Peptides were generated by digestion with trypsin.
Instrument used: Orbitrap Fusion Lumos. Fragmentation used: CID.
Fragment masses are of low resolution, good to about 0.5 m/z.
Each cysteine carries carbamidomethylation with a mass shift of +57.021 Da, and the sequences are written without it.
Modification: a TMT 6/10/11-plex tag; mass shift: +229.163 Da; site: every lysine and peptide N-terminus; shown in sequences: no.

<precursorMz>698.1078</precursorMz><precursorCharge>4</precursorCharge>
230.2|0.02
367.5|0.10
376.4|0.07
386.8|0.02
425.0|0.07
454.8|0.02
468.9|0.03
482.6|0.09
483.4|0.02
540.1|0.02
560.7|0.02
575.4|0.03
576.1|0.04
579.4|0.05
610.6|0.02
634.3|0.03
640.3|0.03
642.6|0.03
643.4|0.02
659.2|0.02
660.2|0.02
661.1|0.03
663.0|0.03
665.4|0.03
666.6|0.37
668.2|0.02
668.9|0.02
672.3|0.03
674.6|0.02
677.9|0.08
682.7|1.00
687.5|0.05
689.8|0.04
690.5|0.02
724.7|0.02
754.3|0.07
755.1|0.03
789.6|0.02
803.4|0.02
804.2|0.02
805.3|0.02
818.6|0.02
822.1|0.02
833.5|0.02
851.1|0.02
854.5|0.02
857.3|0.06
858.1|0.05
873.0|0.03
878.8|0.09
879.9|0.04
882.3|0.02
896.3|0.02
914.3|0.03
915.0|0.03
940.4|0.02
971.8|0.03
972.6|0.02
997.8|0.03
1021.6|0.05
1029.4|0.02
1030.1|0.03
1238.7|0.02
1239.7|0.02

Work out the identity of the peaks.
y1 +K at 376.4, y2^2 +K at 367.5, y4^2 +DD at 482.6, y6^2 +AD at 575.4, b5^2 at 468.9, b9-H2O^2 at 682.7

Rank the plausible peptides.
1. YREEEM(+15.99)TVVEEADDDKK (99%)

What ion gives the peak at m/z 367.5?
Ion: y2^2. m/z: 367.5. Corresponds to the last 2 residues (KK), charge 2+.

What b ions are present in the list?
b5.